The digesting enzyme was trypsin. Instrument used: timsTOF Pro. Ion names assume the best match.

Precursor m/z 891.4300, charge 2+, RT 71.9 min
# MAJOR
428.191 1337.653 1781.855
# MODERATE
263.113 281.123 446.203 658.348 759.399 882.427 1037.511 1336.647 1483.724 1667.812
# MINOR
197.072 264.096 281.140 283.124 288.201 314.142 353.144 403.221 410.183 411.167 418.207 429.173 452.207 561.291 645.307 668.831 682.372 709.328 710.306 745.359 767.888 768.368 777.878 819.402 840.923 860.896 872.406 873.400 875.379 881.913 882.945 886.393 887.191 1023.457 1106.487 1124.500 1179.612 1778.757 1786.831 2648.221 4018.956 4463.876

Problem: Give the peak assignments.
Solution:
- b3-H2O, 281.123
- y2, 288.201
- a4, 418.207
- b4-H2O, 428.191
- b4-NH3, 429.173
- b4, 446.203
- y5, 561.291
- y6, 658.348
- y12 2+, 668.831
- b7, 745.359
- y7, 759.399
- y8-NH3, 873.400
- b8-NH3, 875.379
- p-H2O 2+, 882.427
- b9, 1023.457
- y9, 1037.511
- b10-H2O, 1106.487
- b10, 1124.500
- y12, 1336.647
- y13, 1483.724
- y15, 1667.812
- p, 1781.855

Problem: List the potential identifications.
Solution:
* NPSFPTTFMTPGTDIR (confidence 99%)